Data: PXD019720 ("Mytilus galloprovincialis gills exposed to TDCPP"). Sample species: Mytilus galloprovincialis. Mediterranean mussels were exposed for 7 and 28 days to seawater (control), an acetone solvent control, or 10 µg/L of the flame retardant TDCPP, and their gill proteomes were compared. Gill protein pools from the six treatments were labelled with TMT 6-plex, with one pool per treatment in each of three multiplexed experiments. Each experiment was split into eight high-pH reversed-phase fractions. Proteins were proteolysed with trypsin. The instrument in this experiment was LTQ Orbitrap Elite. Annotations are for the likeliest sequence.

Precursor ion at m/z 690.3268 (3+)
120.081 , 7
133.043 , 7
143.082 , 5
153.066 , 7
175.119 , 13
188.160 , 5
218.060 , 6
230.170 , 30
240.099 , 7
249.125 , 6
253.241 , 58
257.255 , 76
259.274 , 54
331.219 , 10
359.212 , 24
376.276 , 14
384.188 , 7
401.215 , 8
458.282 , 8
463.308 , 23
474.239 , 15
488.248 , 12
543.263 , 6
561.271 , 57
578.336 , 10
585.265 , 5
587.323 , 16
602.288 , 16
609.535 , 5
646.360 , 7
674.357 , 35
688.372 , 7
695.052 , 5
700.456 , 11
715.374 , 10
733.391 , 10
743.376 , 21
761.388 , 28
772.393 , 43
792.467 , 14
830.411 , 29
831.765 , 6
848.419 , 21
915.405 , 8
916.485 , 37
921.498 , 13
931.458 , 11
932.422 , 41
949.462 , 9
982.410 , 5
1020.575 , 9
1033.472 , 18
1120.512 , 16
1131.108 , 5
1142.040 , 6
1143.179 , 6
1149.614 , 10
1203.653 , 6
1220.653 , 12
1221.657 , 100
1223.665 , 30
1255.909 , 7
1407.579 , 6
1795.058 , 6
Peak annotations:
- y1 +R, 175.119
- y3 +PE, 401.215
- y4 +S, 488.248
- y5 +N, 602.288
- y6 +L, 715.374
- y7 +G, 772.393
- y8 +C[+57.0215], 932.422
- y9 +T, 1033.472
- y10 +S, 1120.512
- b1 +[+229.1629]-E, 359.212
- b2 +D, 474.239
- b3 +S, 561.271
- b4 +L, 674.357
- b5 +S, 761.388
- b6 +S, 848.419
- b7 +T, 949.462
- y3-NH3, 384.188
- y5-NH3, 585.265
- y8-NH3, 915.405
- b3-H2O, 543.263
- b5-H2O, 743.376
- b6-H2O, 830.411
- b7-H2O, 931.458
- a1, 331.219
- a4, 646.360
- a5, 733.391
- internal-C[+57.0215]G, 218.060
- immonium C(cam), 133.043
- intact tag, 230.170
Best hit: [+229.1629]-EDSLSSTSTC[+57.0215]GLNSPER [99%]
Formula: C79[13C]4H138N23[15N]O35S
Theoretical neutral mass: 2067.9582 Da
Mass error: +0.2 ppm
Bonds covered: 15 of 16
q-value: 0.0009
From protein: Laminin, beta 1 (MGAL_10B068290, A0A8B6D042)
Location: 48-64
Species: Mytilus galloprovincialis
Order not shown by the fragments: P15-E16